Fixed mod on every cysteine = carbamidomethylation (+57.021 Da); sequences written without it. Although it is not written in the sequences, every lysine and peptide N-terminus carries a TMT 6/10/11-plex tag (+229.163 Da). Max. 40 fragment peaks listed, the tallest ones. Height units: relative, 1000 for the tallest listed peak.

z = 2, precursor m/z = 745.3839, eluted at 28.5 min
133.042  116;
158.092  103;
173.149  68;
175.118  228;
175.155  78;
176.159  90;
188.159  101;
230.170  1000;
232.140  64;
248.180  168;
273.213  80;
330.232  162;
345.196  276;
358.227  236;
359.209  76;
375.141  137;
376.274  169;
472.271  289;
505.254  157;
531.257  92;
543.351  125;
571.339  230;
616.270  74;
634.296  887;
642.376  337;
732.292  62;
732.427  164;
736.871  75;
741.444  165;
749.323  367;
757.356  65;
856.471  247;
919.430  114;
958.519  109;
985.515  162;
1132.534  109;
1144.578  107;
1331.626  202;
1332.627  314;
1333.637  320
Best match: QNVAVN[Deamidated]ELCGR
Reliability: 0.99
Other contenders: n/a
Modified residues: deamidation on N6
Formula: C58[13C]4H105N18[15N]O21S
Calculated mass: 1488.7558 Da
Matched intensity: 66%
Bonds covered: 9 of 10
Protein: Zyxin (ZYX, Q15942)
Location: 376-386
Labelled peaks:
m/z 133.04: imm(C(cam))
m/z 158.09: y1-NH3
m/z 175.12: y1
m/z 230.17: whole tag
m/z 232.14: y2
m/z 330.23: a1
m/z 358.23: b1
m/z 375.14: y3-NH3
m/z 472.27: b2
m/z 505.25: y4
m/z 571.34: b3
m/z 634.30: y5
m/z 642.38: b4
m/z 732.29: y6-NH3
m/z 736.87: precursor-NH3^2+
m/z 741.44: b5
m/z 749.32: y6
m/z 856.47: b6
m/z 919.43: y8
m/z 985.52: b7
m/z 1132.53: y10

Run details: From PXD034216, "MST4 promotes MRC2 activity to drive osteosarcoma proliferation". The sample analysed here came from Homo sapiens. Recorded for this sample: strain: SaOS-2; material: osteosarcoma cells; tmt mix: MST4 overexpression and empty vector control, three replicates each. Cleavage enzyme: trypsin. Note that the data were acquired on Orbitrap Fusion with HCD fragmentation.